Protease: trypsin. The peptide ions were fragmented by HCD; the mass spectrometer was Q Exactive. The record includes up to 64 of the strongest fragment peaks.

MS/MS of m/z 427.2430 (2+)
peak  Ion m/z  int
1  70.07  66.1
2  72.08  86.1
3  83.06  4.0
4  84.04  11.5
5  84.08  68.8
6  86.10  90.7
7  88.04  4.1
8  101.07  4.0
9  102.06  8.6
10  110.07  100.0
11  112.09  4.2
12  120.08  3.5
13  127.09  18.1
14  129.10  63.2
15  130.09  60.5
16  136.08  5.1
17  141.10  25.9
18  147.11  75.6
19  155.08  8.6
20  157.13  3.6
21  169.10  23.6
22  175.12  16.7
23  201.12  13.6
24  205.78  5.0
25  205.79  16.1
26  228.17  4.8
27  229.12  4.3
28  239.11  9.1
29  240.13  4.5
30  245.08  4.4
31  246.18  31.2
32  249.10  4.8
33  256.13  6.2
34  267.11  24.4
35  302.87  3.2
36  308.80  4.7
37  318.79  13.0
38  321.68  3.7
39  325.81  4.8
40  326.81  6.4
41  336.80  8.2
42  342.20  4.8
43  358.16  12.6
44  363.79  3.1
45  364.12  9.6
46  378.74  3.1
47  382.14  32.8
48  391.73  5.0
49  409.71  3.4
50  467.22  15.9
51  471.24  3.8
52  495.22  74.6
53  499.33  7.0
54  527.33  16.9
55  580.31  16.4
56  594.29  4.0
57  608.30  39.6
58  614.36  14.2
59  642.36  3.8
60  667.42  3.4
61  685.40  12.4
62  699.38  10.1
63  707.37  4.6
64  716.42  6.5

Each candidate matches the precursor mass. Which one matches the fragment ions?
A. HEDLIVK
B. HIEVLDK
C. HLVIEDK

A. In terms of matched b and y ions, the counts are 8 for A, 4 for B and 3 for C.

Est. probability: 0.99
Labelled peaks: 147.11: y1+ +K, 246.18: y2+ +V, 716.42: y6+, 267.11: b2+ +HE, 382.14: b3+ +D, 495.22: b4+ +L, 608.30: b5+ +I, 707.37: b6+ +V, 129.10: y1-H2O+, 130.09: y1-NH3+, 228.17: y2-H2O+, 249.10: b2-H2O+, 364.12: b3-H2O+, 239.11: a2+, 467.22: a4+, 580.31: a5+, 201.12: int. DL-CO, 229.12: int. DL, 245.08: int. ED, 342.20: int. DLI, 358.16: int. EDL, 471.24: int. EDLI, 72.08: V immonium, 84.04: E-H2O immonium, 84.08: K-NH3 immonium, 86.10: L/I immonium, 88.04: D immonium, 102.06: E immonium, 110.07: H immonium